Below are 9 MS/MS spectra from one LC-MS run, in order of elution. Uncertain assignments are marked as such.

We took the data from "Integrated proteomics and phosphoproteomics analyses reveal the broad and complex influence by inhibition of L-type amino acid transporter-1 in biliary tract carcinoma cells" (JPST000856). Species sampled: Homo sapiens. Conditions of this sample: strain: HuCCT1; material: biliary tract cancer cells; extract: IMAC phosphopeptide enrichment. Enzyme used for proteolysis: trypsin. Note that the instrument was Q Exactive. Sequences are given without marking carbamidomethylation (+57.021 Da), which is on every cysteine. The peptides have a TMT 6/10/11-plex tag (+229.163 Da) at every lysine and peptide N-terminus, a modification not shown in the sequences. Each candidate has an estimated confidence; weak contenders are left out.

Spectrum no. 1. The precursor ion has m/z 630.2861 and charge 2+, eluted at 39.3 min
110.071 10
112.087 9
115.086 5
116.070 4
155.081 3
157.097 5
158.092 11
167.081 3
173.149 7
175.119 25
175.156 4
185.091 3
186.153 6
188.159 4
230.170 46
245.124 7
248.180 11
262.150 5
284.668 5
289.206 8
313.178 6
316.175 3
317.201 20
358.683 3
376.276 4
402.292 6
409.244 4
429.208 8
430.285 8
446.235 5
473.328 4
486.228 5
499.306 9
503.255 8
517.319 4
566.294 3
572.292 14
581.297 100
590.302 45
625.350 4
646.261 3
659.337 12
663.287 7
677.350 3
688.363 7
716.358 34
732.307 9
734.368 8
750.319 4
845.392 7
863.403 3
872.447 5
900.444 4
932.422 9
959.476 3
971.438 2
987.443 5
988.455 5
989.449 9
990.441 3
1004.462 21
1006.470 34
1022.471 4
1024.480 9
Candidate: SIS[Phospho]CGPSSR 99%
Mods: phosphorylation on S3
Intensity explained: 57%
Matched peaks: 175.12 is y1, 262.15 is y2, 446.24 is y4, 503.26 is y5, 663.29 is y6, 317.20 is b1, 430.29 is b2, 158.09 is y1-NH3, 245.12 is y2-NH3, 429.21 is y4-NH3, 486.23 is y5-NH3, 646.26 is y6-NH3, 732.31 is y7-H3PO4, 845.39 is y8-H3PO4, 499.31 is b3-H3PO4, 659.34 is b4-H3PO4, 716.36 is b5-H3PO4, 900.44 is b7-H3PO4, 289.21 is a1, 402.29 is a2, 581.30 is parent-H3PO4(2+), 155.08 is int(GP), 157.10 is int(PS-CO), 167.08 is int(PS-H2O), 185.09 is int(PS), 112.09 is immonium R-NH3, 230.17 is intact tag

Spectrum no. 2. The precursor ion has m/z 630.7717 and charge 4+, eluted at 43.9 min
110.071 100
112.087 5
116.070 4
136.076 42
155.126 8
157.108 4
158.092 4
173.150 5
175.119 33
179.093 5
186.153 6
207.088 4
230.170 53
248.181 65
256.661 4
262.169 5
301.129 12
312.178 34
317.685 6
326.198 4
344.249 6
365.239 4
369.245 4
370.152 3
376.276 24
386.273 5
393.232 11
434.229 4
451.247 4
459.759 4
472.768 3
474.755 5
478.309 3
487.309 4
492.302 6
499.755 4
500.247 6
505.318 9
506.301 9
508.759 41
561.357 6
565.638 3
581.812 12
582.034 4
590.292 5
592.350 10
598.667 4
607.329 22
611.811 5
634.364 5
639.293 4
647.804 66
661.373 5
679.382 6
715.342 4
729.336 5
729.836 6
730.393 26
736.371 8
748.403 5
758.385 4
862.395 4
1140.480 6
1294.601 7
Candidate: RHQYSDYDY[Phospho]HS[Phospho]SSEK 75%; else RHQYSDYDY[Phospho]HSS[Phospho]SEK 10%; else RHQYSDYDYHS[Phospho]S[Phospho]SEK 10%
Protein: Tight junction protein 2 (TJP2, Q9UDY2)
Matched peaks for the first candidate: 376.28 is y1, 505.32 is y2, 592.35 is y3, 679.38 is y4, 386.27 is b1, 262.17 is b2(2+), 326.20 is b3(2+), 451.25 is b5(2+), 508.76 is b6(2+), 590.29 is b7(2+), 1294.60 is b8, 647.80 is b8(2+), 487.31 is y2-H2O, 661.37 is y4-H2O, 748.40 is y5-H3PO4, 506.30 is b2-NH3, 634.36 is b3-NH3, 317.69 is b3-NH3(2+), 499.76 is b6-H2O(2+), 500.25 is b6-NH3(2+), 639.29 is b8-NH3(2+), 110.07 is immonium H, 112.09 is immonium R-NH3, 136.08 is immonium Y, 230.17 is intact tag

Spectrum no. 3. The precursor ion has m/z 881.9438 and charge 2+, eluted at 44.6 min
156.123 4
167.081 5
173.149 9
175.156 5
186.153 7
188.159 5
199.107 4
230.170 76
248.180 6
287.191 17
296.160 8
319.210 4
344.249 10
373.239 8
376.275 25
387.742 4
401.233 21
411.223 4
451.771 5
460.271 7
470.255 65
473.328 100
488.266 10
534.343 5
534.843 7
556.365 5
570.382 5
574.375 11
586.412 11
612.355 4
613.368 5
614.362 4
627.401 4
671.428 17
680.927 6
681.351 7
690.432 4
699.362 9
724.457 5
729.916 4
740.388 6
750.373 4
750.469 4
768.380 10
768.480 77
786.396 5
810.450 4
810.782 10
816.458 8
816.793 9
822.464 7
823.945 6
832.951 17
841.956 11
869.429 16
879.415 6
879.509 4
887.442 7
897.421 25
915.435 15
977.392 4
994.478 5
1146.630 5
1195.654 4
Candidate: GNS[Phospho]PNSEPPTPK 90%; else GNSPNS[Phospho]EPPTPK 10%
Mods: phosphorylation on S3
Intensity explained: 65%
Protein: Protein PRRC2A (PRRC2A, P48634)
Matched peaks for the first candidate: 376.28 is y1, 473.33 is y2, 574.38 is y3, 671.43 is y4, 768.48 is y5, 1195.65 is y9, 287.19 is b1, 401.23 is b2, 556.37 is y3-H2O, 750.47 is y5-H2O, 879.51 is y6-H2O, 470.26 is b3-H3PO4, 681.35 is b5-H3PO4, 768.38 is b6-H3PO4, 897.42 is b7-H3PO4, 977.39 is b7-H2O, 994.48 is b8-H3PO4, 373.24 is a2, 832.95 is parent-H3PO4(2+), 199.11 is int(PT), 296.16 is int(PPT), 230.17 is intact tag

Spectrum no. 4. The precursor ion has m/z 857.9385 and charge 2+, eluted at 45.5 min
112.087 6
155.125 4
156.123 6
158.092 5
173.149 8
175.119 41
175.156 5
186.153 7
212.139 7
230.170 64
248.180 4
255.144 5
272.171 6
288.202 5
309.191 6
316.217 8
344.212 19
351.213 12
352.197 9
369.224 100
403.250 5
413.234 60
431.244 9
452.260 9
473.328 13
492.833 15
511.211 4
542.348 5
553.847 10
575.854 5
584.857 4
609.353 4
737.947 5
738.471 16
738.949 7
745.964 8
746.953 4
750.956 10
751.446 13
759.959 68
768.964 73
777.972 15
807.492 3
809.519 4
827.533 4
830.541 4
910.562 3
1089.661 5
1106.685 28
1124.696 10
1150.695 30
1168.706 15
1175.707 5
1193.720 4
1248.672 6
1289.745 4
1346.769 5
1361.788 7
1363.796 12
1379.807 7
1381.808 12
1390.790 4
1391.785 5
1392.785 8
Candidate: NS[Phospho]PVTKT[Phospho]PPR 95%
Mods: phosphorylation on S2 and phosphorylation on T7
Intensity explained: 46%
Protein: Eukaryotic translation initiation factor 4E-binding protein 1 (EIF4EBP1, Q13541)
Matched peaks: 175.12 is y1, 272.17 is y2, 369.22 is y3, 344.21 is b1, 511.21 is b2, 158.09 is y1-NH3, 255.14 is y2-NH3, 351.21 is y3-H2O, 352.20 is y3-NH3, 452.26 is y4-H3PO4, 809.52 is y5-H3PO4, 910.56 is y6-H3PO4, 1106.69 is y8-H3PO4, 553.85 is y8-H3PO4(2+), 413.23 is b2-H3PO4, 609.35 is b4-H3PO4, 1248.67 is b7-H3PO4, 316.22 is a1, 112.09 is immonium R-NH3, 230.17 is intact tag

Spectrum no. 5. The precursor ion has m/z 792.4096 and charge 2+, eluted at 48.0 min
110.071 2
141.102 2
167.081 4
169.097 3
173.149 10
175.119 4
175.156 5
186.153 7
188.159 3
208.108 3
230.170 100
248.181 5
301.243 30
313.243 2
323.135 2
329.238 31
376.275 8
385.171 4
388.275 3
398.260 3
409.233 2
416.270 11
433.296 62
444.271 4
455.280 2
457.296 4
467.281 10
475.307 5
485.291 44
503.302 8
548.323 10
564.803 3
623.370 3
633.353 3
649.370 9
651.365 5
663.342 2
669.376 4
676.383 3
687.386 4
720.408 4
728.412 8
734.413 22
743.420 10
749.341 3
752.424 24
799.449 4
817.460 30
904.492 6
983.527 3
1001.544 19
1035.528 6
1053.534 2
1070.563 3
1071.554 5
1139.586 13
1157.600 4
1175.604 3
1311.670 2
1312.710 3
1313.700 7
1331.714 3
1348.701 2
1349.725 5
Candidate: VSS[Phospho]PSPATDGK 98%
Mods: phosphorylation on S3
Intensity explained: 67%
Protein: PHD finger protein 20-like protein 1 (PHF20L1, A8MW92)
Matched peaks: 376.28 is y1, 433.30 is y2, 548.32 is y3, 649.37 is y4, 720.41 is y5, 817.46 is y6, 409.23 is y6(2+), 904.49 is y7, 1001.54 is y8, 329.24 is b1, 416.27 is b2, 799.45 is y6-H2O, 983.53 is y8-H2O, 1070.56 is y9-H3PO4, 1157.60 is y10-H3PO4, 398.26 is b2-H2O, 485.29 is b3-H3PO4, 669.38 is b5-H3PO4, 749.34 is b5-H2O, 1053.53 is b9-H3PO4, 301.24 is a1, 388.28 is a2, 743.42 is parent-H3PO4(2+), 141.10 is int(PA-CO), 169.10 is int(PA), 385.17 is int(PATD), 230.17 is intact tag

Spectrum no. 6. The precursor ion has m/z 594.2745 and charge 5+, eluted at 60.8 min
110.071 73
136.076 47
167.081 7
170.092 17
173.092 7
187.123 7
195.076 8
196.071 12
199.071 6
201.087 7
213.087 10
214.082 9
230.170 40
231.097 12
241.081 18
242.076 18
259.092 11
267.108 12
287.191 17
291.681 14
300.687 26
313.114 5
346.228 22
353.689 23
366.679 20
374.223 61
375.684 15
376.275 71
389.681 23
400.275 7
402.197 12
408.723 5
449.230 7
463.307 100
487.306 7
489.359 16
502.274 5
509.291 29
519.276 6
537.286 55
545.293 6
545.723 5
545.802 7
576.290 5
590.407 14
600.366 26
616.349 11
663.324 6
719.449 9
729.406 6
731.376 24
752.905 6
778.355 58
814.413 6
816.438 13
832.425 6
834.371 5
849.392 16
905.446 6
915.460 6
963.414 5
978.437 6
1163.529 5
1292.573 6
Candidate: GSYGS[Phospho]DAEEEEYRQQLSEHSK 98%
Mods: phosphorylation on S5
Intensity explained: 69%
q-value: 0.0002
Protein: Tight junction protein 2 (TJP2, Q9UDY2)
Matched peaks: 376.28 is y1, 463.31 is y2, 600.37 is y3, 300.69 is y3(2+), 729.41 is y4, 816.44 is y5, 408.72 is y5(2+), 752.91 is y10(2+), 502.27 is y10(3+), 287.19 is b1, 374.22 is b2, 537.29 is b3, 291.68 is y3-H2O(2+), 519.28 is b3-H2O, 663.32 is b5-H3PO4, 778.36 is b6-H3PO4, 849.39 is b7-H3PO4, 978.44 is b8-H3PO4, 346.23 is a2, 509.29 is a3, 173.09 is int(AE-CO), 201.09 is int(AE), 231.10 is int(EE-CO), 241.08 is int(EE-H2O), 259.09 is int(EE), 267.11 is int(EH), 576.29 is int(YRQQ), 110.07 is immonium H, 136.08 is immonium Y, 230.17 is intact tag

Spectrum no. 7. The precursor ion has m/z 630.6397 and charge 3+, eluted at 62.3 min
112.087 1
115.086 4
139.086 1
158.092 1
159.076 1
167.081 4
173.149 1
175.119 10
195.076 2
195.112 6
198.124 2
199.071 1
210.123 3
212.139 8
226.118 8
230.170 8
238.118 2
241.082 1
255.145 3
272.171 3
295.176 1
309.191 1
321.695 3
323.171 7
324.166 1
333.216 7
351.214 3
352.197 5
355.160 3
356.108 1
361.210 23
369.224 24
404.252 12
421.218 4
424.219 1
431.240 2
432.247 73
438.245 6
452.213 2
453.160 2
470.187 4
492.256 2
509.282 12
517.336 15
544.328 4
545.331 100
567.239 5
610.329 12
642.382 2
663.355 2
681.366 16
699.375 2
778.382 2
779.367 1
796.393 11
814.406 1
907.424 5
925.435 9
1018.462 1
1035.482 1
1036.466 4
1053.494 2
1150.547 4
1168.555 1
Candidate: MALPPQEDATAS[Phospho]PPR 95%
Mods: phosphorylation on S12
Intensity explained: 84%
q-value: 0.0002
Protein: Serine/arginine repetitive matrix protein 2 (SRRM2, Q9UQ35)
Matched peaks: 175.12 is y1, 272.17 is y2, 369.22 is y3, 361.21 is b1, 432.25 is b2, 545.33 is b3, 642.38 is b4, 158.09 is y1-NH3, 255.15 is y2-NH3, 351.21 is y3-H2O, 352.20 is y3-NH3, 438.25 is y4-H3PO4, 509.28 is y5-H3PO4, 610.33 is y6-H3PO4, 681.37 is y7-H3PO4, 796.39 is y8-H3PO4, 925.44 is y9-H3PO4, 1053.49 is y10-H3PO4, 567.24 is y10-H2O(2+), 1150.55 is y11-H3PO4, 333.22 is a1, 404.25 is a2, 517.34 is a3, 195.11 is int(PP), 198.12 is int(PQ-CO), 226.12 is int(PQ), 323.17 is int(PPQ), 355.16 is int(PQE), 452.21 is int(PPQE), 470.19 is int(PQED), 112.09 is immonium R-NH3, 230.17 is intact tag

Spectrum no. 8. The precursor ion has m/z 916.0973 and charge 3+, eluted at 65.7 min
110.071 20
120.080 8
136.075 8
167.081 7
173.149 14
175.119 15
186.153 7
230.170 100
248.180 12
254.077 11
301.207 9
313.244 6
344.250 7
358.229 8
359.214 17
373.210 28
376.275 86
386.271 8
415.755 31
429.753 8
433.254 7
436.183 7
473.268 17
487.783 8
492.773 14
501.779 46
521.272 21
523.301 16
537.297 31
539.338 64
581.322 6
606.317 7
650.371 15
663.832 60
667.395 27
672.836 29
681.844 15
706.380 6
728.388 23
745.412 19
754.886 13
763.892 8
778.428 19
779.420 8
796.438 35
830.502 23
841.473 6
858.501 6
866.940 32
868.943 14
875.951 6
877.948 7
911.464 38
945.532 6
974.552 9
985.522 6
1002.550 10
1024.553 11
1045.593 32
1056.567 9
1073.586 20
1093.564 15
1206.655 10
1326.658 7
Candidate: RTGSNISGASS[Phospho]DIS[Phospho]LDEQYK 75%; else RTGSNISGAS[Phospho]SDIS[Phospho]LDEQYK 25%
Protein: Oxysterol-binding protein 1 (OSBP, P22059)
Matched peaks for the first candidate: 376.28 is y1, 539.34 is y2, 667.40 is y3, 796.44 is y4, 911.46 is y5, 1024.55 is y6, 386.27 is b1, 745.41 is b5, 373.21 is b5(2+), 858.50 is b6, 429.75 is b6(2+), 945.53 is b7, 473.27 is b7(2+), 1002.55 is b8, 501.78 is b8(2+), 1073.59 is b9, 537.30 is b9(2+), 650.37 is y3-NH3, 778.43 is y4-H2O, 1093.56 is y7-H3PO4, 1206.66 is y8-H3PO4, 728.39 is b5-NH3, 841.47 is b6-NH3, 985.52 is b8-NH3, 492.77 is b8-H2O(2+), 1056.57 is b9-NH3, 672.84 is b12-H3PO4(2+), 830.50 is a6, 974.55 is a8, 1045.59 is a9, 136.08 is immonium Y, 230.17 is intact tag

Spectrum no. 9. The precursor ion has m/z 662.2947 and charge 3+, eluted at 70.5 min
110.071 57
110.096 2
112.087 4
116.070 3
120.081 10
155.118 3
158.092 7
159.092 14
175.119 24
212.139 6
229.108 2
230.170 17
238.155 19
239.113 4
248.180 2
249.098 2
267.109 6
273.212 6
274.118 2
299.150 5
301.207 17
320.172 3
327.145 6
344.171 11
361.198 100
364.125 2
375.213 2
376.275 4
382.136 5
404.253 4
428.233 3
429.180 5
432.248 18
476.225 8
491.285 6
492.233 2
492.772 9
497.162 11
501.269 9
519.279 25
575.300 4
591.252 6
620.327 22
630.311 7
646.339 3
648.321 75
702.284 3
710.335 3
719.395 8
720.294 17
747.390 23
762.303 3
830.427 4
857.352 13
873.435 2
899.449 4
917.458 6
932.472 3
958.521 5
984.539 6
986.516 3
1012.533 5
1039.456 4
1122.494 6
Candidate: AMSEVTS[Phospho]LHEDDWR 70%; else AMSEVT[Phospho]SLHEDDWR 25%
Protein: Lipolysis-stimulated lipoprotein receptor (LSR, Q86X29)
Matched peaks for the first candidate: 175.12 is y1, 361.20 is y2, 476.23 is y3, 591.25 is y4, 720.29 is y5, 857.35 is y6, 429.18 is y6(2+), 301.21 is b1, 432.25 is b2, 519.28 is b3, 648.32 is b4, 747.39 is b5, 158.09 is y1-NH3, 344.17 is y2-NH3, 702.28 is y5-H2O, 1039.46 is y8-H3PO4, 501.27 is b3-H2O, 630.31 is b4-H2O, 830.43 is b6-H2O, 917.46 is b7-H3PO4, 273.21 is a1, 404.25 is a2, 491.29 is a3, 620.33 is a4, 719.40 is a5, 239.11 is int(HE-CO), 249.10 is int(HE-H2O), 267.11 is int(HE), 364.13 is int(TS[Phospho]L-H2O), 382.14 is int(TS[Phospho]L), 497.16 is int(EVTS[Phospho]), 110.07 is immonium H, 112.09 is immonium R-NH3, 159.09 is immonium W, 230.17 is intact tag